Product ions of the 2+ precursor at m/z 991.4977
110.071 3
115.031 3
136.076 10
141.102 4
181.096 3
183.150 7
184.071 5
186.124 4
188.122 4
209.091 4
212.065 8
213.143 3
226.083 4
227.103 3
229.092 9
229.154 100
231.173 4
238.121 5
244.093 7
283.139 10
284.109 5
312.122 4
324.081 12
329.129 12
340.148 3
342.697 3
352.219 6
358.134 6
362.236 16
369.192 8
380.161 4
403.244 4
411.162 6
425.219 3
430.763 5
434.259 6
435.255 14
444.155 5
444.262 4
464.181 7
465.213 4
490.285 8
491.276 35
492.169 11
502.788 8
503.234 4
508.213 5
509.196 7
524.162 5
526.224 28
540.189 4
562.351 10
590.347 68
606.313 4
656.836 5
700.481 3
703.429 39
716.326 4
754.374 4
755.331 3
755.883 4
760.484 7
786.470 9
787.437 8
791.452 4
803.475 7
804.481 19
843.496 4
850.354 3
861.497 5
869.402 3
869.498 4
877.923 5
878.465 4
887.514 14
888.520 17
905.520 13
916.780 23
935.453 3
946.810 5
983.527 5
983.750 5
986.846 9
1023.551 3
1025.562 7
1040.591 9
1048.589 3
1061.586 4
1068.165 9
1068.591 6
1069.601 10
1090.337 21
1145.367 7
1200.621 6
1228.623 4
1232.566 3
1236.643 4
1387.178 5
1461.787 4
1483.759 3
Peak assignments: Y immonium = 136.076 | y2 = 229.154 | int PAN = 283.139 | int C[Carbamidomethyl]PA = 329.129 | int NNE = 358.134 | b1 = 362.236 | b2 = 491.276 | int PANNE = 526.224 | a3 = 562.351 | b3 = 590.347 | b4 = 703.429 | y7 = 754.374 | b5-H2O = 786.470 | b5 = 804.481 | b6-H2O = 887.514 | b6 = 905.520 | a7 = 1040.591 | b7 = 1068.591 | a8 = 1200.621 | b8 = 1228.623
Leading candidate: [TMTpro]-GEVITTYC[Carbamidomethyl]PANNEPI
ID confidence: near certain, 99%
Molecular formula: C80[13C]7H137N19[15N]2O29S | Calculated mass: 1980.9787 Da | Bonds covered: 9 of 14 | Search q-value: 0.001 | Specificity: one end was not made by the enzyme | Residues whose order the peaks leave open: P9-E13, P14-I15

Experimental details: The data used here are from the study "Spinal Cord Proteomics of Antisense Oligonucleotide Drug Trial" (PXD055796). The sample comes from Homo sapiens. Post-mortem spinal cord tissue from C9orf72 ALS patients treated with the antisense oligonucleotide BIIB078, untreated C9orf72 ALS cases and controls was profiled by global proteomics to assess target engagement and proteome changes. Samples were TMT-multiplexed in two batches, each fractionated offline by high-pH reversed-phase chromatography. Sample conditions: run type: fraction series; material: spinal cord tissue; extract: high-pH reversed-phase peptide fraction; fraction: 55. Enzyme: trypsin. Spectra were recorded on Orbitrap Astral using HCD fragmentation.